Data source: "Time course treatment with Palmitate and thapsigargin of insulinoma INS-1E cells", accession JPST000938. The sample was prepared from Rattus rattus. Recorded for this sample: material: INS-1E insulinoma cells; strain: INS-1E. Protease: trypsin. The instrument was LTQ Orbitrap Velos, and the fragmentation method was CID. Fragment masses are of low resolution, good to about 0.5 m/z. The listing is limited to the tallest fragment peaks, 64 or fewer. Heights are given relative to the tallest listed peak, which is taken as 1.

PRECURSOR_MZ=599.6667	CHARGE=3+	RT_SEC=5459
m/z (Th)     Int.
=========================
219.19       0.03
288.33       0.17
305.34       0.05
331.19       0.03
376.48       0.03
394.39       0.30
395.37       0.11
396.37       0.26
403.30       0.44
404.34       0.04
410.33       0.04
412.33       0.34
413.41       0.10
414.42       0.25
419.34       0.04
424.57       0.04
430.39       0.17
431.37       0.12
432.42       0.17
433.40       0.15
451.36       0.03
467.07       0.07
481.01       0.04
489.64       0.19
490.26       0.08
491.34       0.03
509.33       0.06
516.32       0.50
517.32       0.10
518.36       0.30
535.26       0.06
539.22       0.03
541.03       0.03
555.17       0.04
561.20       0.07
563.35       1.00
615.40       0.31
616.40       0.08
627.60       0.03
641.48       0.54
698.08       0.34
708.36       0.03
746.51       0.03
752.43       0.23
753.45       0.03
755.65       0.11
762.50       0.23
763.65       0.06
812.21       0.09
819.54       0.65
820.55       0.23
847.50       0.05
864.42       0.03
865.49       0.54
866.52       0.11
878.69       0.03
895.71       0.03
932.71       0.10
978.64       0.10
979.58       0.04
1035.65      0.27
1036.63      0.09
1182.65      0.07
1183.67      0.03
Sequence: (+304.21)-TEC(+57.02)GLLGFVLDLR
Probability: 99%
Modifications: an iTRAQ 8-plex tag on the N-terminus and carbamidomethylation on C3; Formula: C73[13C]7H133N20[15N]O23S; Residues whose order the peaks leave open: T1-E2, C3-G4
Peak identities: y2 = 288.33, y3 = 403.30, y4 = 516.32, y5 = 615.40, y6 = 762.50, y7 = 819.54, y7^2+ = 410.33, y8 = 932.71, y8^2+ = 467.07, b2 = 535.26, b4 = 752.43, b5 = 865.49, b6 = 978.64, b6^2+ = 489.64, b7 = 1035.65, b7^2+ = 518.36, b8 = 1182.65, b9^2+ = 641.48, b10^2+ = 698.08, b11^2+ = 755.65, b12^2+ = 812.21, b5-18 = 847.50, b6-18^2+ = 481.01, b7-18^2+ = 509.33, b11-18^2+ = 746.51, y3 isotope = 404.34, y5 isotope = 616.40, b4 isotope = 753.45, y6 isotope = 763.65, y7 isotope = 820.55, b5 isotope = 866.52, b6 isotope = 979.58, b7 isotope = 1036.63, b8 isotope = 1183.67